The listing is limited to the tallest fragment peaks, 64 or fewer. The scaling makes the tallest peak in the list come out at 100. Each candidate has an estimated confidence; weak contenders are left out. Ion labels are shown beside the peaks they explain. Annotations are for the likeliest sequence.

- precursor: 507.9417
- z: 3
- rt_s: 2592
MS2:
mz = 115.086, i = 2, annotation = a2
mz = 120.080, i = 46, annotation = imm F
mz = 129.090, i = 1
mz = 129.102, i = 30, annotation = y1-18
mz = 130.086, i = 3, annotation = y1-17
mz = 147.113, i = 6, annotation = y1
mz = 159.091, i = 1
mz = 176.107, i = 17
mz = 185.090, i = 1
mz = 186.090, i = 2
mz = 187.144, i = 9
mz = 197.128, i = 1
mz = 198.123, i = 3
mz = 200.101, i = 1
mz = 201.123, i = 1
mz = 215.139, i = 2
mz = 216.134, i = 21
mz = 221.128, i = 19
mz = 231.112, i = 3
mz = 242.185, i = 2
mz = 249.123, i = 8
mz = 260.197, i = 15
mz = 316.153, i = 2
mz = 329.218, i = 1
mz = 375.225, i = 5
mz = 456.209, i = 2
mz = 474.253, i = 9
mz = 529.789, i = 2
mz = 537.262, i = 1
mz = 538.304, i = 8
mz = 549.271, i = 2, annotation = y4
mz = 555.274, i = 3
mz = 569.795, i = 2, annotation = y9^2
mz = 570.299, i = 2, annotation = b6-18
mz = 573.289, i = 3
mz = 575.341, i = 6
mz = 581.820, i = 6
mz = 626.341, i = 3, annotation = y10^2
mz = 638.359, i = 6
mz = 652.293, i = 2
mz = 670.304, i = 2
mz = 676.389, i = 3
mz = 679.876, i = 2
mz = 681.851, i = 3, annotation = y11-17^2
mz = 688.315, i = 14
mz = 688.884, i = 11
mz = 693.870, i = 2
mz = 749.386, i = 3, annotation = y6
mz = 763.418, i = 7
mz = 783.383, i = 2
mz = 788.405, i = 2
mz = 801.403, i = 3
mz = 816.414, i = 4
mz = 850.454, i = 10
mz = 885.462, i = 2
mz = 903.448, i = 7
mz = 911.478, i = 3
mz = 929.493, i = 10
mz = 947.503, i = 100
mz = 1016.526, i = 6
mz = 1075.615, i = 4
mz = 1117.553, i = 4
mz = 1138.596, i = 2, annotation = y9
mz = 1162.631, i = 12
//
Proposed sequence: AAQLGFK(cam)TVC(cam)IEK
Probability: 35%
Other candidates: something unlisted, probability 65%

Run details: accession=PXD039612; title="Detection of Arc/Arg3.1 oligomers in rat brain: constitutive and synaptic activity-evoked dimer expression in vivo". Species of origin: Rattus norvegicus. Digestion of the proteins employed trypsin. MS/MS on Orbitrap Exploris 480, fragmentation by HCD.